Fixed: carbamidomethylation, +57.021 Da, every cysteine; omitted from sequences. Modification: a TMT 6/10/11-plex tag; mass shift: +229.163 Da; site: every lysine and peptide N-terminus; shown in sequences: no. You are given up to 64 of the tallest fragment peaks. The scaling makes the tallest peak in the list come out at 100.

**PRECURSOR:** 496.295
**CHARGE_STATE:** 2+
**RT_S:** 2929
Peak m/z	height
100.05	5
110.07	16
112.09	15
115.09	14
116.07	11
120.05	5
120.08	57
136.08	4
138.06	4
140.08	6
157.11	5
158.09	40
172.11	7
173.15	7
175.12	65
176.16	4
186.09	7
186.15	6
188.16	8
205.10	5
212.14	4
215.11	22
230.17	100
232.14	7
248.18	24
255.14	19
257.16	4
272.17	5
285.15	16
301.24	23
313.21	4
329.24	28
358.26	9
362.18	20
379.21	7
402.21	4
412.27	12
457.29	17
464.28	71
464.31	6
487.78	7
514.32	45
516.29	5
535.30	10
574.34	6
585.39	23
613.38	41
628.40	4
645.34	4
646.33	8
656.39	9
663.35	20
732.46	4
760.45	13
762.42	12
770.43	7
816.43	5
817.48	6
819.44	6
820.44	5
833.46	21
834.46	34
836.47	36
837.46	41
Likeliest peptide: VQGVFGR, probability 99%
Chemical formula: C42[13C]4H75N12[15N]O11
Calculated mass: 990.5814 Da
Explained intensity: 57%
Bond coverage: 6 of 6
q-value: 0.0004
Source protein: U3 small nucleolar RNA-associated protein 6 homolog (Utp6, Q8VCY6)
Position in protein: 92-98
Taxon: Mus musculus
Fragment matches: 230.17 intact tag, 175.12 y1, 120.08 immonium F, 514.32 b3, 613.38 b4, 158.09 y1-NH3, 329.24 b1, 301.24 a1, 585.39 a4, 215.11 y2-NH3, 663.35 y6, 362.18 y3-NH3, 457.29 b2, 285.15 internal QGV, 112.09 immonium R-NH3, 760.45 b5, 535.30 y5, 646.33 y6-NH3, 186.09 internal QG, 379.21 y3, 232.14 y2, 487.78 precursor-NH3++, 817.48 b6, 205.10 internal FG, 157.11 y1-H2O, 732.46 a5

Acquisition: The origin of the sample is Mus musculus. Sample details: material: CD4+ T cell blasts; extract: streptavidin affinity purification; mixed: p110δ-AviTag vs control pull-down, unstimulated vs TCR-stimulated. Cleaved with trypsin. The peptide ions were fragmented by HCD; the mass spectrometer was Q Exactive Plus.